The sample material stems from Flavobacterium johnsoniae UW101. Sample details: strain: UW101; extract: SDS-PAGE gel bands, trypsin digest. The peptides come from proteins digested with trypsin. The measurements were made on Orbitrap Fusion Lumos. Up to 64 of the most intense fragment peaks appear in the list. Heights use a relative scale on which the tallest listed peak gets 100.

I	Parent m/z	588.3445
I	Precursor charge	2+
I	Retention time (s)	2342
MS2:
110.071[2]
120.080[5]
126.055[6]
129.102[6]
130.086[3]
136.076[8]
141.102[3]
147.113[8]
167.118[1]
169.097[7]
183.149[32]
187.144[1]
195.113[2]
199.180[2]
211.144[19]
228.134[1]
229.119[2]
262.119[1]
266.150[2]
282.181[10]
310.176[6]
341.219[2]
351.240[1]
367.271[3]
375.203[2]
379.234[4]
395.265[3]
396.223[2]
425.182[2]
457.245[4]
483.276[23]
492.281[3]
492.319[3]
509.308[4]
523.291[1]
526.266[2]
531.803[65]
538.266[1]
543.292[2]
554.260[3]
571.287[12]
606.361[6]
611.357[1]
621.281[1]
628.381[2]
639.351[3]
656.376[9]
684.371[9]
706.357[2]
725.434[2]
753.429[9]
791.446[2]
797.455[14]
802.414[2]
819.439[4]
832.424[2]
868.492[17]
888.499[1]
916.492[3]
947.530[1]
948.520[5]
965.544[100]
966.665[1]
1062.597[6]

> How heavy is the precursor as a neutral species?
The m/z less the proton mass (1.00728), all multiplied by 2, is 1174.674 Da.

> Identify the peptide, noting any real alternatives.
IPPALINFYK 0.99

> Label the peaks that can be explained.
imm(F) (120.080), y(1)-H2O (129.102), y(1)-NH3 (130.086), imm(Y) (136.076), int PA-CO (141.102), y(1) (147.113), int PP-CO (167.118), int PA (169.097), a(2) (183.149), int PP (195.113), b(2) (211.144), int IN (228.134), int NF (262.119), int PPA (266.150), int PAL (282.181), y(2) (310.176), int LIN (341.219), a(4) (351.240), int INF (375.203), b(4) (379.234), int PALI (395.265), int NFY (425.182), y(3) (457.245), y(8)++ (483.276), b(5) (492.319), int PALIN (509.308), y(9)-NH3++ (523.291), y(9)++ (531.803), int INFY (538.266), y(4)-NH3 (554.260), y(4) (571.287), int PPALIN (606.361), int PALINF (656.376), y(5) (684.371), y(6) (797.455), y(7) (868.492), y(8)-NH3 (948.520), y(8) (965.544), y(9) (1062.597)

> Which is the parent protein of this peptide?
Knr4/Smi1-like domain-containing protein (Fjoh_4614, A5FAZ7), residues 203 to 212.